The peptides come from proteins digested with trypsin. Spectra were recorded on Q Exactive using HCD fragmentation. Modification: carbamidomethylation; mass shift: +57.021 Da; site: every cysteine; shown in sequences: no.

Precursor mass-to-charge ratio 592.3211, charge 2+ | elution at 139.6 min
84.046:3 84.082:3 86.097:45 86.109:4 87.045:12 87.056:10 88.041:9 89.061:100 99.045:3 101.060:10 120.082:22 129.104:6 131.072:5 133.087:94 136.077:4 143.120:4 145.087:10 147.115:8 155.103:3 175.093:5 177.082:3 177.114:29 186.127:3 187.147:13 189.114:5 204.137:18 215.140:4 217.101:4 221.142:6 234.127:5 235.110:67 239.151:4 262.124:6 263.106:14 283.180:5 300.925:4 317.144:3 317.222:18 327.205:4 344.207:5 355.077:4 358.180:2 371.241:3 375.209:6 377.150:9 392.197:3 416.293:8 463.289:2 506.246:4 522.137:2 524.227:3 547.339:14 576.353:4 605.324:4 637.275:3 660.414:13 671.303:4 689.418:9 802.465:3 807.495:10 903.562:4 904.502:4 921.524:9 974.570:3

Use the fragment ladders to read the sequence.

The precursor ion at m/z 592.3211 carries charge 2+, so its neutral mass is 1182.628 Da.

Beginning at water plus a proton (19.018), read the y ions from the C-terminus:
y1 147.115: +128.097 = K
y2 204.137: +57.022 = G
y3 317.222: +113.085 = L/I
y4 416.293: +99.071 = V
y5 547.339: +131.046 = M
y6 660.414: +113.075 = L/I
y7 807.495: +147.081 = F
y8 921.524: +114.029 = N
Difference between MH+ and the last y ion: 262.11 = a gap, perhaps D + F

b series | from N-terminus | start H+ (1.007):
b2 263.106: +262.099 = a gap, perhaps D + F, or M + M
b3 377.150: +114.044 = N
b4 524.227: +147.077 = F

From these steps alone: (262.099 Da)NFLMVLGK. L is written for L/I.

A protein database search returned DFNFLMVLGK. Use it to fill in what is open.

Gap 262.099 -> DF (262.095)
Whole peptide: calculated 1182.611 Da, measured 1182.628.

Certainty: 0.99
Annotated peaks: Imm-K-NH3 at 84.082, Imm-L/I at 86.097, Imm-N at 87.056, a1 at 88.041, Imm-F at 120.082, y1-H2O at 129.104, y1 at 147.115, y2-H2O at 186.127, y2 at 204.137, a2 at 235.110, b2 at 263.106, y3 at 317.222, internal LMV at 344.207, internal NFL at 375.209, b3 at 377.150, y4 at 416.293, internal NFLM at 506.246, b4 at 524.227, y5 at 547.339, y6 at 660.414, y7 at 807.495, y8-NH3 at 904.502, y8 at 921.524